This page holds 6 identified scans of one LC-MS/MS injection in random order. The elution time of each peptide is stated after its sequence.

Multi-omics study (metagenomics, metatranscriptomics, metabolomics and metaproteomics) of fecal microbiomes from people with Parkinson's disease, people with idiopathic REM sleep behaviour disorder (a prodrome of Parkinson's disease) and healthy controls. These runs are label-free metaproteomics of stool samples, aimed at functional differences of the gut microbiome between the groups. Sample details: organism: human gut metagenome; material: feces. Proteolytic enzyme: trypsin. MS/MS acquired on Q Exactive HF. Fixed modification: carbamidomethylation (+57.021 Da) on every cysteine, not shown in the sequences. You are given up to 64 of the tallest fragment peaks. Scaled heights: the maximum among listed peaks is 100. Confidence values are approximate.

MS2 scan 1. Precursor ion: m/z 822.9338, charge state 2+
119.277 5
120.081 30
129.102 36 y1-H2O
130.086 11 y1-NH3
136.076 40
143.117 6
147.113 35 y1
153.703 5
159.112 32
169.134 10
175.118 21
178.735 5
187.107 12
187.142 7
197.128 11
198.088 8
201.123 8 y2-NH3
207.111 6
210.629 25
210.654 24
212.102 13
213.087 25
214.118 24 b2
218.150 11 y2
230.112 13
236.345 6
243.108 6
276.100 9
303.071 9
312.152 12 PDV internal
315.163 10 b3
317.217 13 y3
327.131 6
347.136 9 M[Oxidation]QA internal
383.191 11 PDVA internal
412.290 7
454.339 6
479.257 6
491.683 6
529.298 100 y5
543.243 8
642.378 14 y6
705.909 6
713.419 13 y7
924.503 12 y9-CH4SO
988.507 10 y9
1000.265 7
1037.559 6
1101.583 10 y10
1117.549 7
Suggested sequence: VNTQTIM[Oxidation]QALPDVAK, near certain, 99%
Eluted at 79.2 min

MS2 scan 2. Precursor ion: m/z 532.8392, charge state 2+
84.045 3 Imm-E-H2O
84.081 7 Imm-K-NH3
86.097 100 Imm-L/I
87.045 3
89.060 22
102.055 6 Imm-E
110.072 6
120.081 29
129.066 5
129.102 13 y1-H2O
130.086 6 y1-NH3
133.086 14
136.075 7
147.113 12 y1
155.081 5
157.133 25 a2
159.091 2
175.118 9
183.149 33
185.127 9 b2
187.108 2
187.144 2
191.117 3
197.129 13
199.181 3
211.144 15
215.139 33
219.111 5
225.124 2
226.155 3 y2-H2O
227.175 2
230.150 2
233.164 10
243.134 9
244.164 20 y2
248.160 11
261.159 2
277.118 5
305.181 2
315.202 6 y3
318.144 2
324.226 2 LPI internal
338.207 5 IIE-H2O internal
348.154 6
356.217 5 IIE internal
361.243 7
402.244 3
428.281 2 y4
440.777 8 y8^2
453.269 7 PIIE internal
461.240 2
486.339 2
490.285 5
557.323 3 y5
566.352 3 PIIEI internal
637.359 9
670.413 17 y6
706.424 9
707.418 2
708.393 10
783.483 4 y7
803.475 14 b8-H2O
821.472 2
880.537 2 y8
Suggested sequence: ALPIIEIAPK, near certain, 99%
Eluted at 90.0 min

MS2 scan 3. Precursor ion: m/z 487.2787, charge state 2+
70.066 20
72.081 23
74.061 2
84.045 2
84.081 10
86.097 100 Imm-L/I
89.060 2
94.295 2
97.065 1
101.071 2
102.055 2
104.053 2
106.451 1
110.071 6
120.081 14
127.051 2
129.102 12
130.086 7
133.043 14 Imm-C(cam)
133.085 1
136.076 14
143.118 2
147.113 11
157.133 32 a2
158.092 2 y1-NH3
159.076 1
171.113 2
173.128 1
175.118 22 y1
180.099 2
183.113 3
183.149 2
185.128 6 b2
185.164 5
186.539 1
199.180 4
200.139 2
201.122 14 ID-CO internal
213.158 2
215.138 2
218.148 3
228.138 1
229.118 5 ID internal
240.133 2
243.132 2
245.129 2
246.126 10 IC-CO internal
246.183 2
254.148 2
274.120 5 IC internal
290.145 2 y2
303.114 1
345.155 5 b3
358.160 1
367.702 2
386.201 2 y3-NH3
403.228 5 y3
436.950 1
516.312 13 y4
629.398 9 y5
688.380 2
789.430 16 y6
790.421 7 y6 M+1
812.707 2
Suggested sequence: AICLLIDR, near certain, 99%
Eluted at 78.5 min

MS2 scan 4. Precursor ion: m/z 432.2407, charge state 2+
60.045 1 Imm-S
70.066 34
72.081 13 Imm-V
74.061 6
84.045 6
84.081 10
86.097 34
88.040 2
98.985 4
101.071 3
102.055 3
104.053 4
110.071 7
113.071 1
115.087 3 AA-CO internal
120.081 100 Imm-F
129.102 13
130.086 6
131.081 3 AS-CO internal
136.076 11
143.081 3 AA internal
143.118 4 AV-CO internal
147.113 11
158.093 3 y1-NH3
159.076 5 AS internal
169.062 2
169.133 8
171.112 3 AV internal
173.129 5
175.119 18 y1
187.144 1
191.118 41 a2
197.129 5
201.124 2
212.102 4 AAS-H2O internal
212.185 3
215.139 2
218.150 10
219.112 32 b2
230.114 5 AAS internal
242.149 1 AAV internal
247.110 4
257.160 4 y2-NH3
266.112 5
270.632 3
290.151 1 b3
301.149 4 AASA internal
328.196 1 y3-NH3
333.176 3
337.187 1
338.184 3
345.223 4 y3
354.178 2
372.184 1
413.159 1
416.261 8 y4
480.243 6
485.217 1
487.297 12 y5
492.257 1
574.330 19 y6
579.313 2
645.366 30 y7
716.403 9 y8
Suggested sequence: FAASAAAVR, near certain, 99%
Eluted at 37.8 min

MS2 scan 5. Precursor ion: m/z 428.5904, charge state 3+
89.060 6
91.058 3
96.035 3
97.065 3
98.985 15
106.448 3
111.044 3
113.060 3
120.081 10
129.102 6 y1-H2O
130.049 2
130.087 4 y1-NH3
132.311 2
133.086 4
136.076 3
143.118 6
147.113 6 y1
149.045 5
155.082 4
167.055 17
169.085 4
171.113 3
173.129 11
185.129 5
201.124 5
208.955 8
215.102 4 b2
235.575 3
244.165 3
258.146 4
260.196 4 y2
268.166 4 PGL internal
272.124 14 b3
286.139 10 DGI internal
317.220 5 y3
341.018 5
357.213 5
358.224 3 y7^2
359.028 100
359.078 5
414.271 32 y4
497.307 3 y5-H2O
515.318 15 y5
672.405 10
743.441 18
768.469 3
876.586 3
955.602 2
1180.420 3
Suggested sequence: VDGILASITPGLK, near certain, 99%
Eluted at 97.4 min

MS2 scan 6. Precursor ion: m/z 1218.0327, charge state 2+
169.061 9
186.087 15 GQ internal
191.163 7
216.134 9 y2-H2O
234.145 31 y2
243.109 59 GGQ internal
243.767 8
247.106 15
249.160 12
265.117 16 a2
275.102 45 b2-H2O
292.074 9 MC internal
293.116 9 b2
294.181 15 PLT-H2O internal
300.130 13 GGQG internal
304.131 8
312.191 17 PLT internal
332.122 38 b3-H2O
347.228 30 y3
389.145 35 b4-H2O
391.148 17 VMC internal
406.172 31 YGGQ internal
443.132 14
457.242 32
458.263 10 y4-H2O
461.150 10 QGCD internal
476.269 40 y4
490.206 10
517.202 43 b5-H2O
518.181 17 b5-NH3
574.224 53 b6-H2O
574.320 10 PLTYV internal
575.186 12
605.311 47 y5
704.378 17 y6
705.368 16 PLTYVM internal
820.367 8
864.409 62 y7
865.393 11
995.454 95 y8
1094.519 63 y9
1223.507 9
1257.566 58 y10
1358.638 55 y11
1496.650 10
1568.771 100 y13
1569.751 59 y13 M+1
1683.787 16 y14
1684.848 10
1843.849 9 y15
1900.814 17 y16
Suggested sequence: EYGGQGCDPLTYVMCVEELSK, near certain, 99%
Eluted at 117.5 min